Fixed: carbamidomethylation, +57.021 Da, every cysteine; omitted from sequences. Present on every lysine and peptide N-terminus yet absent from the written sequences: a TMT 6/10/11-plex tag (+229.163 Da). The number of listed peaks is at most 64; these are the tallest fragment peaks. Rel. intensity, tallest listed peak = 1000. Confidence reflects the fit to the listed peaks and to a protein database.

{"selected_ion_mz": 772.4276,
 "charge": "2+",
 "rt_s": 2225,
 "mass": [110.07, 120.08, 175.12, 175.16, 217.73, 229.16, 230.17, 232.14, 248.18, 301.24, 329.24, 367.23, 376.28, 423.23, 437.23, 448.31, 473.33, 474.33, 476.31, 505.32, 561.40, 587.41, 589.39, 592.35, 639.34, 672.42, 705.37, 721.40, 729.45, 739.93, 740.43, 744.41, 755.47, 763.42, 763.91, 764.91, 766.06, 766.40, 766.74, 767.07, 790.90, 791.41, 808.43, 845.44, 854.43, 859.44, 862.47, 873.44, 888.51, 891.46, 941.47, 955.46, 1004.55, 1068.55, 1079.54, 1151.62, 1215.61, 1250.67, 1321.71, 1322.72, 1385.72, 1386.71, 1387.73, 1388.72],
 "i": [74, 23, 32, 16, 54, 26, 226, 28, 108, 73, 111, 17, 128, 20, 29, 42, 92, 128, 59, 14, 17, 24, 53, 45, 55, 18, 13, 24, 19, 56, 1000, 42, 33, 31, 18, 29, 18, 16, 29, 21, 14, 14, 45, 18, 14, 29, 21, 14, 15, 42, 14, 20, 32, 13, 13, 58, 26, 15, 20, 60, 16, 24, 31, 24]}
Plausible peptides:
  VFLM(+15.99)SESEK: 99%
Modified residues: oxidation on M4 | Protein: Probable ATP-dependent RNA helicase DDX23 (Ddx23, A6KC96) | Residues: 642-650 | Protein's organism: Rattus norvegicus | Precursor neutral mass: 1542.841 Da
What each peak is: 376.28 y1+, 505.32 y2+, 592.35 y3+, 721.40 y4+, 808.43 y5+, 955.46 y6+, 1068.55 y7+, 1215.61 y8+, 329.24 b1+, 476.31 b2+, 589.39 b3+, 891.46 y6-CH4SO+, 1004.55 y7-CH4SO+, 1151.62 y8-CH4SO+, 672.42 b4-CH4SO+, 888.51 b6-CH4SO+, 301.24 a1+, 448.31 a2+, 561.40 a3+, 740.43 parent-CH4SO++, 763.42 parent-H2O++, 763.91 parent-NH3++, 120.08 F immonium, 230.17 tag ion

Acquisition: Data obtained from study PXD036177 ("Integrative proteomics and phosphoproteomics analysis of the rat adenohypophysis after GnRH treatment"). Source organism: Rattus norvegicus. Experimental condition: material: adenohypophysis; multiplexed conditions: negative control and GnRH (gonadorelin) treated. Protease used: trypsin. MS instrument: Q Exactive HF | fragmentation: HCD.